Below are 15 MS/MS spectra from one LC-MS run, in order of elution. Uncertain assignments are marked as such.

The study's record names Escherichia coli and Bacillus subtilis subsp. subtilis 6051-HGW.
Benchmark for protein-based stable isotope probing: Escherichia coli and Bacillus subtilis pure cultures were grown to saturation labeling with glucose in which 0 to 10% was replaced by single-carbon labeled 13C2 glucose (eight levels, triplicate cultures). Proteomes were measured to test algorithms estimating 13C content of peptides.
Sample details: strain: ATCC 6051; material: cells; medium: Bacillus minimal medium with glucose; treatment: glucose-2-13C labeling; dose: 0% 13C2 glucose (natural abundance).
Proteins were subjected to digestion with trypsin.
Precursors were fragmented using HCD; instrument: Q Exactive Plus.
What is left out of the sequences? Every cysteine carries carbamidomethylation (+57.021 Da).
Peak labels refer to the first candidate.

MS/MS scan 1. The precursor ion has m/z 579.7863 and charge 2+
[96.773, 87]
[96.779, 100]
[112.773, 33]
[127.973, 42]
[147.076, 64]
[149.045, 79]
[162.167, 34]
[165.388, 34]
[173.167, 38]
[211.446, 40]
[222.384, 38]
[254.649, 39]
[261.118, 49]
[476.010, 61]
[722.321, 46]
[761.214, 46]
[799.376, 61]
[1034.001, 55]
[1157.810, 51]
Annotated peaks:
  147.076 y1 +Q
  261.118 y2 +N
  799.376 b8
ID: (pyro)-QAIAHHSAVNQ - very likely, 90%
Intensity explained: 17%
Cleavages seen: 3 of 10

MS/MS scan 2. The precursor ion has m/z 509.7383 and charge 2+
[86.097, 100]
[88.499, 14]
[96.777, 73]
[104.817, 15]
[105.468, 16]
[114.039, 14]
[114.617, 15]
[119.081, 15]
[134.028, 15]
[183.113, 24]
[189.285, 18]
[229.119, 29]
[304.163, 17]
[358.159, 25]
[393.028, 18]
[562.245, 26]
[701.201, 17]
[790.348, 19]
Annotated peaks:
  304.163 y2 +ER
  562.245 y4 +EE
  790.348 y6 +EV
  229.119 b2 +LD
  358.159 b3 +E
  86.097 immonium L/I
ID: LDEVEEER - near certain, 99%
Intensity explained: 46%
Cleavages seen: 4 of 7

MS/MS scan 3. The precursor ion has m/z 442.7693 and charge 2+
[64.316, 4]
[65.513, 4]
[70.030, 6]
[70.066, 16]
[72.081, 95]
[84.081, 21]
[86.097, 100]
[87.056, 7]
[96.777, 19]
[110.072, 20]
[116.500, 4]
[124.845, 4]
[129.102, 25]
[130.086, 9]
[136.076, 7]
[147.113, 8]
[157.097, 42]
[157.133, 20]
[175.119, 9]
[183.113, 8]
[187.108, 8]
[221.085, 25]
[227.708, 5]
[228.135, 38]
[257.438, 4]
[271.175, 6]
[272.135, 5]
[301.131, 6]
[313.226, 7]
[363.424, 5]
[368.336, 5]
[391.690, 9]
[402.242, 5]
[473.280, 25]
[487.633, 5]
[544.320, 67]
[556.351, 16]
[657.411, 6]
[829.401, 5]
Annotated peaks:
  175.119 y1 +R
  402.242 y3 +NI
  473.280 y4 +A
  544.320 y5 +A
  657.411 y6 +I
  157.097 b2 +VG
  228.135 b3 +A
  271.175 y2-17
  129.102 a2
  72.081 immonium V
  86.097 immonium L/I
  87.056 immonium N
ID: VGAIAANIR - near certain, 99%
Intensity explained: 62%
Cleavages seen: 6 of 8

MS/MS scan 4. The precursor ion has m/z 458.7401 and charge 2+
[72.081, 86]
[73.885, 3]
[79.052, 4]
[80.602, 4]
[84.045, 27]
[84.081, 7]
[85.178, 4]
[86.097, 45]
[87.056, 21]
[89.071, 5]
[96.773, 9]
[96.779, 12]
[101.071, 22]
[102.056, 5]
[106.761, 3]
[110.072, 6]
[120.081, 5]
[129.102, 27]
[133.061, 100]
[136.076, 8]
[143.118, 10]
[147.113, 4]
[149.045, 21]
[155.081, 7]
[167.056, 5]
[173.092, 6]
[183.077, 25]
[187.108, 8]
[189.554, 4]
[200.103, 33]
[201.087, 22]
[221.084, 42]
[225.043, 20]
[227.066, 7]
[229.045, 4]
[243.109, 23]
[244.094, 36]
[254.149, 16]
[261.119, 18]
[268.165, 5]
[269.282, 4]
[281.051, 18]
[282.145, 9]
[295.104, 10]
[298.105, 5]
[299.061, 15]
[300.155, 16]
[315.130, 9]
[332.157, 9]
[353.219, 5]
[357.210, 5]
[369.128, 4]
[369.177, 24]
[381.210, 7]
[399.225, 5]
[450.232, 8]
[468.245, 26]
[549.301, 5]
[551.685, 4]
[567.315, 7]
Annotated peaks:
  133.061 y1 +N
  261.119 y2 +Q
  332.157 y3 +A
  201.087 b2 +EA
  300.155 b3 +V
  399.225 b4 +V
  243.109 y2-18
  244.094 y2-17
  315.130 y3-17
  183.077 b2-18
  282.145 b3-18
  381.210 b4-18
  468.245 b5-18
  567.315 b6-18
  102.056 a1
  173.092 a2
  450.232 prec-17^2
  187.108 int(VS)
  200.103 int(AQ)
  72.081 immonium V
  84.045 immonium E-18
  87.056 immonium N
  101.071 immonium Q
ID: EAVVSVAQN - near certain, 99%
Intensity explained: 58%
Cleavages seen: 6 of 8

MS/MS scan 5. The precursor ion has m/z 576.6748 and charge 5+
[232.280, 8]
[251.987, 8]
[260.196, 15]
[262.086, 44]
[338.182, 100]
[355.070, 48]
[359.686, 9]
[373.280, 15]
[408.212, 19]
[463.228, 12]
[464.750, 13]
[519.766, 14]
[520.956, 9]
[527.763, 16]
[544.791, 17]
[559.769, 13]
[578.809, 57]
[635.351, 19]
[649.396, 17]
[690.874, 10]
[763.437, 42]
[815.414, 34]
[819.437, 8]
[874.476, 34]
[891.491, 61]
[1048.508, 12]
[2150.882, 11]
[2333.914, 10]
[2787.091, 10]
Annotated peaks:
  338.182 y2 +YR
  359.686 y5^2 +HKD
  815.414 y6 +P
  408.212 y6^2
  464.750 y7^2 +L
  578.809 y9^2 +LD
  635.351 y10^2 +I
  690.874 y11-17^2
  463.228 int(DLPH)
ID: GMM(ox)TTVHSYTNDQQILDLPHKDYR - toss-up, 50% / GM(ox)MTTVHSYTNDQQILDLPHKDYR - toss-up, 40%
Probable co-eluting peptide: NM(ox)QNFELLK (2+), giving y2 260.196, b2 262.086, y3 373.280, y5 649.396, y6 763.437, y7 891.491

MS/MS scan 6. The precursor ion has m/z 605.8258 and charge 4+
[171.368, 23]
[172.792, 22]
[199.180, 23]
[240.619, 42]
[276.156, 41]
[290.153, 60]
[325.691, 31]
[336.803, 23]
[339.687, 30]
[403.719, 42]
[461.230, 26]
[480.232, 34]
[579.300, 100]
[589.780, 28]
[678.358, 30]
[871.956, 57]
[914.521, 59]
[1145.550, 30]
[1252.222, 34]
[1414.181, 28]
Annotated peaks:
  914.521 y8
  871.956 y16^2
  480.232 b4
  240.619 b4^2
  579.300 b5 +V
  290.153 b5^2
  339.687 b6^2 +V
  403.719 b8^2 +GA
  461.230 b9^2 +D
  589.780 b11^2 +EQ
  276.156 b2-18
ID: HRGEVVGADEQISKPEISDLIK - very likely, 90%
Intensity explained: 68%
Cleavages seen: 7 of 21

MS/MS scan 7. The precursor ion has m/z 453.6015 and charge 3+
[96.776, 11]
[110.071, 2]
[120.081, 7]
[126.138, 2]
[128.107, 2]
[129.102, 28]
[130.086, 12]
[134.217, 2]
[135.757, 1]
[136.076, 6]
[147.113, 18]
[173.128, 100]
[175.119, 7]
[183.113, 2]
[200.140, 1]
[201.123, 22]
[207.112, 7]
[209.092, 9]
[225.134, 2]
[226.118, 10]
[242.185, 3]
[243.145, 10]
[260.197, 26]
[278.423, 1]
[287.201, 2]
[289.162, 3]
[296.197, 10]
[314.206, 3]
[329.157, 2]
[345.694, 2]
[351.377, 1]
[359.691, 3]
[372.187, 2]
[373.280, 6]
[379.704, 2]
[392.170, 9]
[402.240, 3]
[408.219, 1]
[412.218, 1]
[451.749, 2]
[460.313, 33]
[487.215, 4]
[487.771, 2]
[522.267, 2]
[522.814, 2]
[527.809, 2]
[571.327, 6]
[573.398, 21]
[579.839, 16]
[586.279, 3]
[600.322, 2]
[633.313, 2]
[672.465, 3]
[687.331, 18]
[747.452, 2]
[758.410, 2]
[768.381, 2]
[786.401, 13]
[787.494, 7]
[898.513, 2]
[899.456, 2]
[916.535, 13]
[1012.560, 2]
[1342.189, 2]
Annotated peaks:
  147.113 y1 +K
  260.197 y2 +L
  373.280 y3 +I
  460.313 y4 +S
  573.398 y5 +L
  287.201 y5^2
  672.465 y6 +V
  787.494 y7 +D
  916.535 y8 +E
  522.814 y9^2 +K
  579.839 y10^2 +N
  201.123 b2 +SL
  687.331 b6
  786.401 b7 +V
  129.102 y1-18
  130.086 y1-17
  242.185 y2-18
  571.327 y10-17^2
  183.113 b2-18
  768.381 b7-18
  173.128 a2
  243.145 int(NK)
  296.197 int(LSI-18)
  314.206 int(LSI)
  372.187 int(NKE)
  487.215 int(NKED)
ID: SLNKEDVLSILK - near certain, 99%
Intensity explained: 75%
Cleavages seen: 10 of 11

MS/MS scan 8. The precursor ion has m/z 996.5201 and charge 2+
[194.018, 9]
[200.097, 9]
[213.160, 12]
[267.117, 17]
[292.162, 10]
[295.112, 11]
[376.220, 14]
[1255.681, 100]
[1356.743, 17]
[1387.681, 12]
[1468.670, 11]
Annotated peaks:
  1255.681 y12
  1356.743 y13 +T
  213.160 b2 +VI
  376.220 b3 +Y
  267.117 int(YM-28)
  295.112 int(YM)
ID: VIYMETPSNPTLGITDIK - toss-up, 60% / another sequence or form - toss-up, 40%

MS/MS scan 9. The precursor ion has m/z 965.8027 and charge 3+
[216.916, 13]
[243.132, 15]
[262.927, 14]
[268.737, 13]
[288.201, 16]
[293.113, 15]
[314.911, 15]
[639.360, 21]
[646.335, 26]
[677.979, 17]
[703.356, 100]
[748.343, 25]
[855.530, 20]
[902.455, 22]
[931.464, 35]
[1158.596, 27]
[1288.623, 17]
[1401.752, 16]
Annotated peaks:
  288.201 y2 +LR
  646.335 y6
  703.356 y7 +G
  931.464 y9 +DI
  1158.596 y11 +NI
  902.455 b8
  748.343 b13^2
  639.360 y7-64
  243.132 int(IE)
  293.113 int(YE)
ID: ETISKEDVTYEEAIENIDIGGPGM(ox)LR - very likely, 85% / another sequence or form - long shot, 15%
Intensity explained: 71%
Cleavages seen: 7 of 25

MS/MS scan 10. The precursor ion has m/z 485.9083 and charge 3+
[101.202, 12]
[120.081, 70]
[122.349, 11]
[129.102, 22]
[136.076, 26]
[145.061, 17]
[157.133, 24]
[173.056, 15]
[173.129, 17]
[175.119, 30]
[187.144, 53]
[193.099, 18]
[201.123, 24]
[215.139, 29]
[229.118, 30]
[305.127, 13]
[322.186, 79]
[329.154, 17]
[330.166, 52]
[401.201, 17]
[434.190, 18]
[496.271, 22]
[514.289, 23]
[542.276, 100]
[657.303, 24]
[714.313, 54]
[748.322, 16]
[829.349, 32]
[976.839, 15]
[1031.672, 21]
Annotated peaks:
  175.119 y1 +R
  322.186 y2 +F
  542.276 y4 +GY
  657.303 y5 +D
  329.154 y5^2
  829.349 y7 +DG
  215.139 b2 +TL
  330.166 b3 +D
  514.289 b5 +LA
  187.144 a2
  145.061 int(DG-28)
  173.056 int(DG)
  201.123 int(LD-28)
  229.118 int(LD)
  120.081 immonium F
  136.076 immonium Y
ID: TLDLAIDGDGYFR - near certain, 99%
Intensity explained: 69%
Cleavages seen: 8 of 12

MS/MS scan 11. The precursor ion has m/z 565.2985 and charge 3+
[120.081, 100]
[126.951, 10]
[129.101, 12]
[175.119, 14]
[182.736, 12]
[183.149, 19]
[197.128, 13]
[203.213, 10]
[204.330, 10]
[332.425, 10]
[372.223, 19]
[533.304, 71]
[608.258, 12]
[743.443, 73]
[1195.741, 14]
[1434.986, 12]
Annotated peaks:
  175.119 y1 +R
  533.304 y5
  743.443 y7 +PI
  372.223 y7^2
  608.258 b5
  197.128 b2-18
  120.081 immonium F
ID: LTDDYPVFPISAVTR - very likely, 90%
Intensity explained: 74%
Cleavages seen: 4 of 14

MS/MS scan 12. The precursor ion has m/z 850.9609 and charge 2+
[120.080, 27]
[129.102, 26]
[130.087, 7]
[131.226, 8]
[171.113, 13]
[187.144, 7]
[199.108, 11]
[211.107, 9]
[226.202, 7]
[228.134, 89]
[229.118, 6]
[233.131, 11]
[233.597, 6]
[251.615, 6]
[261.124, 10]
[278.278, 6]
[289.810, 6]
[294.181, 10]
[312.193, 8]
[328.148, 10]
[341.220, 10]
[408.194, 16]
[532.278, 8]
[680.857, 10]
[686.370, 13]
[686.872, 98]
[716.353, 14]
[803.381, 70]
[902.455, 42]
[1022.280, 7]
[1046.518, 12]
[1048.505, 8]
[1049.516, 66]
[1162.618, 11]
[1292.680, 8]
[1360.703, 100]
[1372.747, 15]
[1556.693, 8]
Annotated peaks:
  716.353 y8
  803.381 y9 +S
  902.455 y10 +V
  1049.516 y11 +F
  1162.618 y12 +I
  1360.703 y14 +PT
  680.857 y14^2
  228.134 b2 +IN
  341.220 b3 +I
  211.107 b2-17
  171.113 int(PT-28)
  199.108 int(PT)
  294.181 int(IPT-18)
  312.193 int(IPT)
  120.080 immonium F
ID: INIPTIFVSGGPMAAGR - very likely, 90%
Intensity explained: 61%
Cleavages seen: 7 of 16

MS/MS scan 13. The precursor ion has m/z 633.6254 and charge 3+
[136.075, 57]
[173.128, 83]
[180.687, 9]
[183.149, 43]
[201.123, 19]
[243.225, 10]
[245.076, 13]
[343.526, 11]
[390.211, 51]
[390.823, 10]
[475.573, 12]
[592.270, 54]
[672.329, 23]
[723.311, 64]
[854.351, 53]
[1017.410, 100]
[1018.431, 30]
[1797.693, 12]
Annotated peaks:
  390.211 y4
  592.270 y6 +SD
  723.311 y7 +M
  854.351 y8 +M
  1017.410 y9 +Y
  201.123 b2 +SL
  173.128 a2
  245.076 int(DE)
  136.075 immonium Y
ID: SLDELNPIYMMSDSGAR - very likely, 90%
Intensity explained: 75%
Cleavages seen: 6 of 16

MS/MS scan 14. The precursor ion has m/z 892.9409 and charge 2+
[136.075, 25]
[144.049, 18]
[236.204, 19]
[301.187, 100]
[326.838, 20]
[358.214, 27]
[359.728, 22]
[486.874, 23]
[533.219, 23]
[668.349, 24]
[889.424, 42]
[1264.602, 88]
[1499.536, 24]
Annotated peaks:
  301.187 y3 +PGK
  889.424 y9
  1264.602 y12 +FID
  668.349 b5
  358.214 int(PFL)
  136.075 immonium Y
ID: YPFLFIDGVTDSEPGK - very likely, 90%
Intensity explained: 67%
Cleavages seen: 4 of 15

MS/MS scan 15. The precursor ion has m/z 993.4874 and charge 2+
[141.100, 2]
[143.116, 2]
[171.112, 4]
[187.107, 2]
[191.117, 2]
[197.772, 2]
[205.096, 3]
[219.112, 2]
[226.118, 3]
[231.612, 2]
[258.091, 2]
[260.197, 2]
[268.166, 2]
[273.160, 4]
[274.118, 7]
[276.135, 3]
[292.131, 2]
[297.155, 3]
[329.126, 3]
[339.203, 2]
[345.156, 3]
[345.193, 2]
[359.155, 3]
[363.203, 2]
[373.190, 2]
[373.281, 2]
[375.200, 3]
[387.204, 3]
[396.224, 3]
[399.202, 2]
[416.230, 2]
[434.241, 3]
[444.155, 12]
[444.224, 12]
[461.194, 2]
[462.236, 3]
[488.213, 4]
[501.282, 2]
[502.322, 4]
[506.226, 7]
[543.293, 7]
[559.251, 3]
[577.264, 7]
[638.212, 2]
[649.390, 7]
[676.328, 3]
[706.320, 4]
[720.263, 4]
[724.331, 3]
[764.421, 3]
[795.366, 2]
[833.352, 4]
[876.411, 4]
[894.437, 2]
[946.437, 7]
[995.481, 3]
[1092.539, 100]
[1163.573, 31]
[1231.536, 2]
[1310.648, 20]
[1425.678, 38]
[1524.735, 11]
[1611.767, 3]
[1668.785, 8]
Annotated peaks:
  260.197 y2 +LK
  373.281 y3 +L
  502.322 y4 +E
  649.390 y5 +F
  764.421 y6 +D
  995.481 y8 +CA
  1092.539 y9 +P
  1163.573 y10 +A
  1310.648 y11 +F
  1425.678 y12 +D
  1524.735 y13 +V
  1611.767 y14 +S
  1668.785 y15 +G
  171.112 b2 +VA
  375.200 b4 +FG
  462.236 b5 +S
  676.328 b7 +VD
  894.437 b9 +FA
  444.224 b5-18
  543.293 b6-18
  876.411 b9-18
  143.116 a2
  434.241 a5
  187.107 int(SV)
  191.117 int(AF-28)
  205.096 int(FG)
  219.112 int(AF)
  258.091 int(PC)
  274.118 int(FGS-18)
  276.135 int(AFG)
  292.131 int(FGS)
  329.126 int(APC)
  359.155 int(GSVD)
  444.155 int(PCAD)
  720.263 int(PCADFE)
ID: VAFGSVDFAPCADFELLK - near certain, 99%
Intensity explained: 79%
Cleavages seen: 14 of 17